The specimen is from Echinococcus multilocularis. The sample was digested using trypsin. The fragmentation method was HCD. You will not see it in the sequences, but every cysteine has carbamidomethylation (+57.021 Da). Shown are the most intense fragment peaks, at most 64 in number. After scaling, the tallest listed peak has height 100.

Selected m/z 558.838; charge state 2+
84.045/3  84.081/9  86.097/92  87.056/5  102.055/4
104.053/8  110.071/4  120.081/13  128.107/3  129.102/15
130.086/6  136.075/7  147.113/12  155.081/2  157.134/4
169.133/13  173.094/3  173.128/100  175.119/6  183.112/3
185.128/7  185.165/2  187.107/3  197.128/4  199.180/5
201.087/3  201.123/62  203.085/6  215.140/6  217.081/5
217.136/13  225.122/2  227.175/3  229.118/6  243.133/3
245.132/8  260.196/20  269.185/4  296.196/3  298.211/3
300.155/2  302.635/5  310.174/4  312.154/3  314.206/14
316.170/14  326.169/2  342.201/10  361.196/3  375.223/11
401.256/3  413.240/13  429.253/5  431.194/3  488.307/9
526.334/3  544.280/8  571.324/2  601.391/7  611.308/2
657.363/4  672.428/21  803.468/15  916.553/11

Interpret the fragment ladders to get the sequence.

Precursor record: m/z 558.838 | charge 2+ | neutral mass 1115.661 Da.

y series, C-terminal end first, starting from the mass of water plus a proton (19.018):
y1 147.113: +128.095 = K
y2 260.196: +113.083 = L/I
y3 375.223: +115.027 = D
y4 488.307: +113.084 = L/I
y5 601.391: +113.084 = L/I
y6 672.428: +71.037 = A
y7 803.468: +131.040 = M
y8 916.553: +113.085 = L/I
Subtract the last y ion from the whole peptide (MH+): 200.12 = a gap (could be L/I + S, or T + V, in either order)

b fragments, read from the N-terminus, starting with one proton (1.007):
b2 201.123: +200.116 = a gap (could be L/I + S, or T + V, in either order)
b3 314.206: +113.083 = L/I

The steps fix <gap 200.116>LMALLDLK, where a mass stands for residues that they leave open. L = Leu or Ile.

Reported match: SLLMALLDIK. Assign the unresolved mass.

200.116 = SL (calculated 200.116)
Peptide mass: 1115.662 Da (calculated).

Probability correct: 0.99
What each peak is: 147.11 (y1) | 260.20 (y2) | 375.22 (y3) | 488.31 (y4) | 601.39 (y5) | 672.43 (y6) | 803.47 (y7) | 916.55 (y8) | 201.12 (b2) | 314.21 (b3) | 129.10 (y1-H2O) | 130.09 (y1-NH3) | 183.11 (b2-H2O) | 296.20 (b3-H2O) | 173.13 (a2) | 157.13 (int. AL-CO) | 185.13 (int. AL) | 199.18 (int. LL-CO) | 203.09 (int. MA) | 217.14 (int. LM-CO) | 227.18 (int. LL) | 229.12 (int. LD) | 245.13 (int. LM) | 298.21 (int. ALL) | 316.17 (int. LMA) | 342.20 (int. LLD) | 413.24 (int. ALLD) | 429.25 (int. LLMA) | 84.08 (imm(K-NH3)) | 86.10 (imm(L/I)) | 104.05 (imm(M))